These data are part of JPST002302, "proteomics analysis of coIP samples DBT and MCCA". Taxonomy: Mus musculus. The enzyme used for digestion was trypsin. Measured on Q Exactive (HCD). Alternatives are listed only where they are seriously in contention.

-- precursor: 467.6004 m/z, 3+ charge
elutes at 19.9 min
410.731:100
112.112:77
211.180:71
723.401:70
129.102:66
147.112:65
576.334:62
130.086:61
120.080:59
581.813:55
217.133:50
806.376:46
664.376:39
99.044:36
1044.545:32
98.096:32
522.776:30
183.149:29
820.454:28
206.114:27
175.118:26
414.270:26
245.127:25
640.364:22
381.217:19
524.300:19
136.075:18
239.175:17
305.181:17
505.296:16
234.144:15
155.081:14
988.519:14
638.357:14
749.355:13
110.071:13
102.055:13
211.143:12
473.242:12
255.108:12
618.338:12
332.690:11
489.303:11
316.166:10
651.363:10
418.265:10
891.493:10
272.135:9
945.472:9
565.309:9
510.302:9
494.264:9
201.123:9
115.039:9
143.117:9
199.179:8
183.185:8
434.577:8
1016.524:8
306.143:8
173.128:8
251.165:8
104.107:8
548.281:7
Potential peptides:
- [+26.0157]-VLDRPGPPEGPLK [45%]
Measured neutral mass: 1399.779 Da
Annotated peaks: 147.112 y1; 414.270 y4; 640.364 y6; 891.493 y9; 524.300 y10++; 581.813 y11++; 638.357 y12++; 239.175 b2; 510.302 b4; 664.376 b6; 332.690 b6++; 381.217 b7++; 494.264 b9++; 1044.545 b10; 522.776 b10++; 129.102 y1-H2O; 130.086 y1-NH3; 98.096 a1; 211.180 a2; 102.055 E immonium